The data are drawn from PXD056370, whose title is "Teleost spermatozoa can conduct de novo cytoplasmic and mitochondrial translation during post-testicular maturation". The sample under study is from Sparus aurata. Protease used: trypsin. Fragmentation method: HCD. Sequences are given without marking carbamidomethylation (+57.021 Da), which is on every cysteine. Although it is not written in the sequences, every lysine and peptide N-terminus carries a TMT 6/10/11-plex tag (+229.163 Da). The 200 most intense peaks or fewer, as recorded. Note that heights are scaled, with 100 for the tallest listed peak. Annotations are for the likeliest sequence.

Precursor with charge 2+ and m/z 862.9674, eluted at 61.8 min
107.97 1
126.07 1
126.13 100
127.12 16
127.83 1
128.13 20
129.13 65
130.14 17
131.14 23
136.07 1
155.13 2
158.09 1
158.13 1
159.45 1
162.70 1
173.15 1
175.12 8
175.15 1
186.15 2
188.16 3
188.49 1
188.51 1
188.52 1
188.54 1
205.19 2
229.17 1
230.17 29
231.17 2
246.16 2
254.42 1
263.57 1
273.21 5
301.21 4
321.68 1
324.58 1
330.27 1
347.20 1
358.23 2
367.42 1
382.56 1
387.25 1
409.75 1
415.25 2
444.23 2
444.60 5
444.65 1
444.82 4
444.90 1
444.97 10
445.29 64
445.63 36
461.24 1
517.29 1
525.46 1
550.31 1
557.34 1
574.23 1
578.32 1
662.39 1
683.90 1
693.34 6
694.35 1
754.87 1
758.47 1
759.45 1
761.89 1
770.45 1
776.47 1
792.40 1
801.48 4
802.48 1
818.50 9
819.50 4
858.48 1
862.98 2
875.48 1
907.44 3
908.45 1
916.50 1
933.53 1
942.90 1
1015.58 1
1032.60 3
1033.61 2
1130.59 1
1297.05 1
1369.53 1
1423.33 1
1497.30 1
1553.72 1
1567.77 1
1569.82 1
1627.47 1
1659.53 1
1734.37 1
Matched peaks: y1 175.12, y2 246.16, y3 347.20, y4 461.24, y5 818.50, y6 933.53, y7 1032.60, b1 301.21, b2 358.23, b3 415.25, b4 578.32, b5 693.34, b6 792.40, b7 907.44, y1-17 158.09, y4-17 444.23, y5-17 801.48, y6-17 916.50, y7-17 1015.58, y8-17 1130.59, a1 273.21, a3 387.25, a4 550.31, precursor^2+ 862.98, immonium Y 136.07, tag ion 230.17, tag reporter 126.13, tag reporter 127.12, tag reporter 128.13, tag reporter 129.13, tag reporter 130.14, tag reporter 131.14, tag ion M+1 231.17, b5 M+1 694.35, y5-17 M+1 802.48, y5 M+1 819.50, b7 M+1 908.45, y7 M+1 1033.61
Matches:
* AGGYDVDKNTAR, confident, 99%
Molecular formula: C68[13C]8H123N19[15N]2O24; Monoisotopic mass: 1723.9259 Da; Cleavages seen: 11 of 11; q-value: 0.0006; Protein: H15 domain-containing protein (LOC115593594, A0A671TSE9)